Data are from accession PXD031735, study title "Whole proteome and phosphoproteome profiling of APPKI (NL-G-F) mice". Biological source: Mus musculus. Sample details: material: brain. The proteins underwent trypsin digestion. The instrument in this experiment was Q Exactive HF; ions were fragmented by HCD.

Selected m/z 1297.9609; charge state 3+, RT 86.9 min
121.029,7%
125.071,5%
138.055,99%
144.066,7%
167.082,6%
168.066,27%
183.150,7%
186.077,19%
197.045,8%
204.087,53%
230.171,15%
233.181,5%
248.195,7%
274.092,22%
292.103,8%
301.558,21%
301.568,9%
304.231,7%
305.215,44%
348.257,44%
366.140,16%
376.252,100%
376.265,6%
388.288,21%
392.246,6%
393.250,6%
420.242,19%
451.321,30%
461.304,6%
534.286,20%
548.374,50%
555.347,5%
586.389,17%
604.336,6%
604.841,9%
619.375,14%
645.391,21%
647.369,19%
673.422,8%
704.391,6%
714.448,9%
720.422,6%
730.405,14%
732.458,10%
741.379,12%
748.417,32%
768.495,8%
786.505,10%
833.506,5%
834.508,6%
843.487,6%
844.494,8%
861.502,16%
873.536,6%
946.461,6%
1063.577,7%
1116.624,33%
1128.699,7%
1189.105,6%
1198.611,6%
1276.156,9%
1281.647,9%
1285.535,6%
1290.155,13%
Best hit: [+304.2071]-APISLSQDPS[+79.9663]PPLNGS[+79.9663]TTSC[+58.0055]GPDRRTPSPK[+304.2071] as its M+2 isotope - 20% / [+304.2071]-APISLSQDPSPPLNGSTTSC[+58.0055]GPDRRT[+79.9663]PS[+79.9663]PK[+304.2071] as its M+2 isotope - 15% / [+304.2071]-APISLSQDPS[+79.9663]PPLNGSTTS[+79.9663]C[+58.0055]GPDRRTPSPK[+304.2071] as its M+2 isotope - 10% / [+304.2071]-APISLSQDPS[+79.9663]PPLNGST[+79.9663]TSC[+58.0055]GPDRRTPSPK[+304.2071] as its M+2 isotope - 10%
Positional isomers that this scan does not fully resolve.
Marked peaks, taking the likeliest candidate: 376.25 (b1); 548.37 (y2); 305.22 (tag ion); 348.26 (a1); 1116.62 (b8); 451.32 (y1); 586.39 (b3); 786.51 (b5); 732.46 (y4); 714.45 (y4-H2O); 673.42 (b4); 768.50 (b5-H2O); 873.54 (b6); 834.51 (y5 isotope); 833.51 (y5)